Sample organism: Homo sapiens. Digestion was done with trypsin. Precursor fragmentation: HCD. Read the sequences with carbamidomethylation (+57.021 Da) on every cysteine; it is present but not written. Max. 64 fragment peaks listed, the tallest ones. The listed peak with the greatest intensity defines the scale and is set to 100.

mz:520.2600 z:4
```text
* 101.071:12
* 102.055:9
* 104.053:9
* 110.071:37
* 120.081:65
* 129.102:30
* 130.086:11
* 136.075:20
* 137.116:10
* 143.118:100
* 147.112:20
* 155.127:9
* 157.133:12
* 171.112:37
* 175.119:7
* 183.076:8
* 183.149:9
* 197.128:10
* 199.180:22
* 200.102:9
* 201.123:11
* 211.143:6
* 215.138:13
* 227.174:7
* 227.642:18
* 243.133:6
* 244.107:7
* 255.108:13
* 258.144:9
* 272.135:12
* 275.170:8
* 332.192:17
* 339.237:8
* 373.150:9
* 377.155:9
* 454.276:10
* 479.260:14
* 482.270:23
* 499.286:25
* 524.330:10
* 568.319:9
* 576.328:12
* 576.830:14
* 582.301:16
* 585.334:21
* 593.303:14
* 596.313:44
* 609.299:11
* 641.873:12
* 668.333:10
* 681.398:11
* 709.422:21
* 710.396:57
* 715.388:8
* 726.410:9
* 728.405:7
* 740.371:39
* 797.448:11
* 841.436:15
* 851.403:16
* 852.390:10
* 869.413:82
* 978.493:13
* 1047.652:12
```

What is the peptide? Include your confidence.
DRPINFTQQHMPYFRK - 90%

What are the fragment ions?
101.071	Q immonium
104.053	M immonium
110.071	H immonium
120.081	F immonium
129.102	y1-H2O+
130.086	y1-NH3+
136.075	Y immonium
147.112	y1+
255.108	b2-NH3+
272.135	b2+
454.276	a4+
482.270	b4+
568.319	a5+
596.313	b5+
609.299	y9-NH3++
668.333	y10++
710.396	y5+
841.436	y6+
978.493	y7+